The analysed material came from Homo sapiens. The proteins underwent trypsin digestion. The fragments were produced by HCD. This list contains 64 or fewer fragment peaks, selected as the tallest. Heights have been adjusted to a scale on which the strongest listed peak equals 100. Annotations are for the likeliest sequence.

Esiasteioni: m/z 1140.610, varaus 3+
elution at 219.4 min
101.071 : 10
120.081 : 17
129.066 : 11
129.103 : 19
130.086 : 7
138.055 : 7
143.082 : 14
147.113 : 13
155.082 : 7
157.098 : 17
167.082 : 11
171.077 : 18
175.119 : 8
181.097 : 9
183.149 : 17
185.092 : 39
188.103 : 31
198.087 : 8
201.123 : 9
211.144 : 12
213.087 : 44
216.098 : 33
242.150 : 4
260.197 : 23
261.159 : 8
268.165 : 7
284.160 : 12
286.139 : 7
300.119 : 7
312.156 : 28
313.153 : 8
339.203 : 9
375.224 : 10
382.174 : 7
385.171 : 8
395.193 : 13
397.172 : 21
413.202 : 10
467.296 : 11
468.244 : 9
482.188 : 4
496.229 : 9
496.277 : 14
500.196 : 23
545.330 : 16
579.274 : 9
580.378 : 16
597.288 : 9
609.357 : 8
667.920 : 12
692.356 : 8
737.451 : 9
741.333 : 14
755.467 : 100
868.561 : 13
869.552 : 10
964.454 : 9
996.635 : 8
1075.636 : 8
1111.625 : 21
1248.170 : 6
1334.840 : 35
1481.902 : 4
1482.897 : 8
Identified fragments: 147.113 [y1], 260.197 [y2], 375.224 [y3], 545.330 [y5], 755.467 [y7], 996.635 [y9], 1334.840 [y12], 667.920 [y12²⁺], 1481.902 [y13], 1111.625 [y20²⁺], 216.098 [b2], 313.153 [b3], 129.103 [y1-H2O], 130.086 [y1-NH3], 737.451 [y7-H2O], 198.087 [b2-H2O], 382.174 [b4-H2O], 188.103 [a2], 155.082 [internal PG], 157.098 [internal PS-CO], 167.082 [internal PS-H2O], 183.149 [internal PI-CO], 185.092 [internal PS], 201.123 [internal VT], 211.144 [internal PI], 213.087 [internal PD], 242.150 [internal IQ], 268.165 [internal PLG], 286.139 [internal TPS], 300.119 [internal SPD], 312.156 [internal PDV], 339.203 [internal PIQ], 385.171 [internal PGTE], 397.172 [internal PSPD], 413.202 [internal PDVT], 467.296 [internal PIQK], 496.277 [internal PLGLD], 500.196 [internal PGTED], 580.378 [internal PIQKI], 597.288 [internal PSPDVT], 609.357 [internal PLGLDL], 101.071 [immonium Q], 120.081 [immonium F], 1482.897 [y13+i]
Ranked matches: {"NTPSPDVTLGTNPGTEDIQFPIQKIPLGLDLK at M+1": "likely", "NTPSPDVTLGTN[Deamidated]PGTEDIQFPIQKIPLGLDLK": "long shot"}
Protein: SURP and G-patch domain-containing protein 2 (SUGP2, Q8IX01)